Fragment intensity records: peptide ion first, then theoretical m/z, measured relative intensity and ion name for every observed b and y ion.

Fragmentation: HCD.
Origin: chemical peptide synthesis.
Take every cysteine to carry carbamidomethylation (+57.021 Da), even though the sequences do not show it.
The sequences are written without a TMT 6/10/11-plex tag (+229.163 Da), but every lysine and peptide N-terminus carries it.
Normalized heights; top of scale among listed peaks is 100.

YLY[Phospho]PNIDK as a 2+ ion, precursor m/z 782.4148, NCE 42
376.276 / 83 y1
393.234 / 100 b1
408.245 / 2 y5(2+)
491.303 / 22 y2
506.318 / 62 b2
604.387 / 10 y3
718.430 / 6 y4
749.347 / 26 b3
815.482 / 36 y5
960.443 / 4 b5
1058.512 / 2 y6
1073.527 / 1 b6
1171.596 / 2 y7
1188.554 / 3 b7

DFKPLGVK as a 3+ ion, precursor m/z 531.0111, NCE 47
345.197 / 100 b1
376.276 / 70 y1
425.265 / 20 b3(2+)
473.792 / 6 b4(2+)
475.344 / 16 y2
492.266 / 32 b2
530.334 / 8 b5(2+)
532.366 / 54 y3
550.384 / 5 y6(2+)
558.845 / 10 b6(2+)
608.379 / 2 b7(2+)
623.918 / 7 y7(2+)
645.450 / 18 y4
742.502 / 67 y5
849.523 / 5 b3

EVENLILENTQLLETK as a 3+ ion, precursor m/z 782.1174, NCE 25
359.213 / 1 b1
376.276 / 53 y1
458.281 / 2 b2
477.323 / 71 y2
480.800 / 4 y6(2+)
531.324 / 2 y7(2+)
588.345 / 9 y8(2+)
606.366 / 100 y3
701.367 / 10 b4
719.450 / 98 y4
814.451 / 77 b5
832.534 / 47 y5
927.535 / 74 b6
960.593 / 21 y6
1040.619 / 37 b7
1061.640 / 6 y7
1169.661 / 30 b8
1175.683 / 7 y8
1283.704 / 9 b9
1304.726 / 5 y9
1384.752 / 6 b10
1417.810 / 4 y10
1512.811 / 3 b11

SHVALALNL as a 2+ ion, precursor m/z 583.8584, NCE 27
246.145 / 17 y2
312.687 / 11 b4(2+)
359.229 / 5 y3
369.229 / 35 b5(2+)
404.748 / 100 b6(2+)
430.266 / 2 y4
454.261 / 3 b2
461.290 / 25 b7(2+)
518.311 / 35 b8(2+)
543.350 / 1 y5
553.330 / 5 b3
624.367 / 8 b4
737.451 / 9 b5
808.488 / 13 b6
921.572 / 10 b7

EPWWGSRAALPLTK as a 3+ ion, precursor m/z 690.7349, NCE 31
344.234 / 13 y4(2+)
359.213 / 57 b1
376.276 / 13 y1
477.323 / 10 y2
564.793 / 17 b7(2+)
590.407 / 3 y3
635.830 / 7 b9(2+)
642.345 / 7 b3
687.460 / 57 y4
692.372 / 17 b10(2+)
714.930 / 7 y11(2+)
797.441 / 3 b12(2+)
800.544 / 7 y5
828.424 / 7 b4
847.964 / 7 b13(2+)
856.496 / 100 y13(2+)
871.581 / 7 y6
942.619 / 10 y7

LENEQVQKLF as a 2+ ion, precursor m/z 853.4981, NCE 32
343.254 / 30 b1
472.297 / 34 b2
586.340 / 14 b3
636.428 / 26 y3
714.417 / 100 b8(2+)
715.382 / 34 b4
764.487 / 31 y4
770.959 / 99 b9(2+)
843.441 / 40 b5
863.555 / 18 y5
942.509 / 31 b6
991.614 / 15 y6
1070.568 / 24 b7
1120.656 / 8 y7
1234.699 / 18 y8
1363.742 / 19 y9

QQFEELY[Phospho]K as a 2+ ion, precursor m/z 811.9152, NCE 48
358.229 / 100 b1
376.276 / 32 y1
486.287 / 57 b2
619.305 / 12 y2
633.356 / 19 b3
732.389 / 7 y3
762.398 / 23 b4
891.441 / 21 b5
1004.525 / 4 b6

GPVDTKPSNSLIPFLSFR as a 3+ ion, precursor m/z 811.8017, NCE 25
528.826 / 33 b6(2+)
598.340 / 67 b4
834.490 / 67 b12(2+)
918.533 / 100 y14(2+)

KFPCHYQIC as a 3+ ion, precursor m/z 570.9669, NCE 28
179.048 / 88 y1
292.133 / 60 y2
294.218 / 2 b1(2+)
367.752 / 7 b2(2+)
420.191 / 5 y3
496.294 / 14 b4(2+)
564.823 / 88 b5(2+)
583.254 / 2 y4
646.355 / 60 b6(2+)
710.384 / 100 b7(2+)
766.926 / 38 b8(2+)

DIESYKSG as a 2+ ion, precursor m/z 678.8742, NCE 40
345.197 / 100 b1
458.281 / 30 b2
520.329 / 31 y3
587.324 / 53 b3
597.842 / 23 b6(2+)
641.358 / 9 b7(2+)
674.356 / 36 b4
683.393 / 18 y4
770.425 / 36 y5
837.419 / 21 b5
899.467 / 23 y6
1012.551 / 24 y7